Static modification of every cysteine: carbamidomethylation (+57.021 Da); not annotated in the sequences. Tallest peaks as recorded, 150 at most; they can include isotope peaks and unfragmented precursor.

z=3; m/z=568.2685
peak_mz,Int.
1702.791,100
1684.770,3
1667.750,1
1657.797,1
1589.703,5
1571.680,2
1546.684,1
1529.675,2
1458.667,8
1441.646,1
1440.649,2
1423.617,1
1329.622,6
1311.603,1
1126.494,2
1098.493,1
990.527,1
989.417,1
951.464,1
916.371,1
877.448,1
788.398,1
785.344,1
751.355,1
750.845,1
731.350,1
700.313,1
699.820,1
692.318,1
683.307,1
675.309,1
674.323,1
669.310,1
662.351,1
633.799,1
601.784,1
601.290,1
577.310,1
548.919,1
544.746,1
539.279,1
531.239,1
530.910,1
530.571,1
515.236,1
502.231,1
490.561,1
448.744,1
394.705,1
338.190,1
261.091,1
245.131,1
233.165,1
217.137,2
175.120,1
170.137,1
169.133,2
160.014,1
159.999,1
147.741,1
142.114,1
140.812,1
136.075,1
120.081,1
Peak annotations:
175.120 → y1 +R
577.310 → y5
788.398 → y7 +PN
394.705 → y7++
951.464 → y8 +Y
1458.667 → y12
1589.703 → y13 +M
530.571 → y13+++
245.131 → b2 +LM
1126.494 → b9
674.323 → y6-NH3
1440.649 → y12-H2O
1571.680 → y13-H2O
217.137 → a2
1098.493 → a9
1702.791 → prec
136.075 → immonium Y
530.910 → y13+++ 13C
1441.646 → y12-H2O 13C
Possible sequences:
#1 LMEQLVYPNPAAYR, carrying a calcium ion in place of two protons (+37.947 Da) at an undetermined site - 40%
#2 none of these - 60%

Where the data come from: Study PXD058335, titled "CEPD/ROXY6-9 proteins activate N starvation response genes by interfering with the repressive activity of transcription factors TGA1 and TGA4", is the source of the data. Sample: Arabidopsis thaliana. Experimental condition: strain: Col-0; material: root; treatment: biotin 150 µM, 1 h; extract: streptavidin pull-down of biotinylated proteins. Peptides were produced with trypsin as the protease. MS/MS acquired on Q Exactive HF. Fragment peaks have been charge-reduced to 1+ wherever their charge could be determined.